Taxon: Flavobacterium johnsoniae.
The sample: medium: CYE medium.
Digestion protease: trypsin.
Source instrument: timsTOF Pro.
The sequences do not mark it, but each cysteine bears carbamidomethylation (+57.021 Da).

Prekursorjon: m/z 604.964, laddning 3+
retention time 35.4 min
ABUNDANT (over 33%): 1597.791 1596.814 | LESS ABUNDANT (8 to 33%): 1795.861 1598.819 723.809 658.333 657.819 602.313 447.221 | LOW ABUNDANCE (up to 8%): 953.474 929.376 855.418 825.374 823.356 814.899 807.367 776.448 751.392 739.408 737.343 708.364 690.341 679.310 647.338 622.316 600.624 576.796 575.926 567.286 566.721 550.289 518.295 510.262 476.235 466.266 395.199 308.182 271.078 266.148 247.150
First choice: NTPSVYVTKSGGGFGDAR
Certainty: 90%
Explained intensity: 37% | Bonds covered: 5 of 17 | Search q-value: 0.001 | Measured neutral mass: 1811.870 Da | Order not shown by the fragments: N1-T2, P3-V5, Y6-T8, S10-G11, G12-R18
Fragment assignments: 447.221 = int(PSVY) | 476.235 = y10 2+ | 567.286 = y12-H2O 2+ | 647.338 = int(PSVYVT) | 657.819 = y13 2+ | 679.310 = y7 | 823.356 = y9 | 1597.791 = y16